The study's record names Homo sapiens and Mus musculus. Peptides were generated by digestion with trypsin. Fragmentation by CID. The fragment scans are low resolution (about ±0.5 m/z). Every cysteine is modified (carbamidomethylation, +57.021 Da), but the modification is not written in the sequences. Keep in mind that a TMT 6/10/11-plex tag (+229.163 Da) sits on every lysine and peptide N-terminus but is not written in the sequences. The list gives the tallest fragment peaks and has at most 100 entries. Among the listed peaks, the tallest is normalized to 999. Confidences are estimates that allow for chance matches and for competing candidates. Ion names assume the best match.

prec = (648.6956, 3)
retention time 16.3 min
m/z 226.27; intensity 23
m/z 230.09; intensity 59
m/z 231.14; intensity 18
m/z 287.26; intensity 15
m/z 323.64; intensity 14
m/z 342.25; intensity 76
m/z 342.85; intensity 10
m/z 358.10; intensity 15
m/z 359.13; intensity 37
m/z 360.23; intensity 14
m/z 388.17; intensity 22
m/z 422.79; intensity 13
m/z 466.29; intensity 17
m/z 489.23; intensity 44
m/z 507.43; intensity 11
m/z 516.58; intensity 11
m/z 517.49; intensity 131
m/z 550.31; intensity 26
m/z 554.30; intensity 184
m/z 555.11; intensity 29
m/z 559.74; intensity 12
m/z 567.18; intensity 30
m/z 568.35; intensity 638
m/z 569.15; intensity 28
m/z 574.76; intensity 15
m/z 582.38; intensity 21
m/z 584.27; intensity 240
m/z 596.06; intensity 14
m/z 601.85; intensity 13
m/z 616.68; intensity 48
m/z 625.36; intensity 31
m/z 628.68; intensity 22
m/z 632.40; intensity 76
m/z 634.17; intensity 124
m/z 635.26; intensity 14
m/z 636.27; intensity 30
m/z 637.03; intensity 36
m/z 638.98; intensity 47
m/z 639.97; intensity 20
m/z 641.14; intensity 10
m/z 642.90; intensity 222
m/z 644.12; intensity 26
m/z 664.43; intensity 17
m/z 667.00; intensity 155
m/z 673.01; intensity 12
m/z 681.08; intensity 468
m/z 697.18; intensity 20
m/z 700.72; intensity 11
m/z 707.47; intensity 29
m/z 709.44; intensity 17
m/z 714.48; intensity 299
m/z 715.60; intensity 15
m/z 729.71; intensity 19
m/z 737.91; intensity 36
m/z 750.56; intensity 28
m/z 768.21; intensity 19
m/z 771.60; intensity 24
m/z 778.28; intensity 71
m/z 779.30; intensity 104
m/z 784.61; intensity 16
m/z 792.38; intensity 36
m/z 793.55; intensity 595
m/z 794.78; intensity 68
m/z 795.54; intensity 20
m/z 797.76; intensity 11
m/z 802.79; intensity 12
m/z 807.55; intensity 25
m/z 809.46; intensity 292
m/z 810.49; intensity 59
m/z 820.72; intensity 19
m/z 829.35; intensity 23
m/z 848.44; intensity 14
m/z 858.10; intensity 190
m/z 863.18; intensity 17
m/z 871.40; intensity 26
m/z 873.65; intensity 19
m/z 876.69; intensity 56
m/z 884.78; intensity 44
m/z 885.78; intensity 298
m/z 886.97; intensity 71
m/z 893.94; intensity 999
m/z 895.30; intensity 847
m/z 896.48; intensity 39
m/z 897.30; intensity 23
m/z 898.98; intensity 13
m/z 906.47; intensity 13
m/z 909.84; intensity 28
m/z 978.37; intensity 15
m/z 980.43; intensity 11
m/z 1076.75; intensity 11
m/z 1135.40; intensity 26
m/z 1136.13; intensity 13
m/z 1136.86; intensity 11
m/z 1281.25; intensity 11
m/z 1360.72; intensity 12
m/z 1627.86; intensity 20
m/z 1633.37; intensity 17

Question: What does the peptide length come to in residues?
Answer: Residues: 13.

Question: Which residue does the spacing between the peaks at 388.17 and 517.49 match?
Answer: The gap is 129.32, which matches glutamate (E), residue mass 129.04.

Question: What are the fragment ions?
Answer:
b6++: 568.35
b10++: 793.55
b8++: 681.08
y10++: 714.48
b12++: 885.78
y7: 809.46
y5: 584.27
p-H2O+++: 642.90
b3: 517.49
y11++: 779.30
y3-NH3: 342.25
b5: 778.28
y7 isotope: 810.49
a3: 489.23
y3: 359.13
y7-NH3: 792.38
y12++: 829.35
b2: 388.17

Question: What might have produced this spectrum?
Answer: GTEFNKPQPQPSR
Assignment confidence: 0.99

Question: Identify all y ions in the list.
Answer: y3, y5, y7, y10, y11 and y12.

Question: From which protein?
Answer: DNA excision repair protein ERCC-6-like (Ercc6l, Q8BHK9, Mus musculus), residues 744 to 756.

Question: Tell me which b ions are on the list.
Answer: b2, b3, b5, b6, b8, b10 and b12.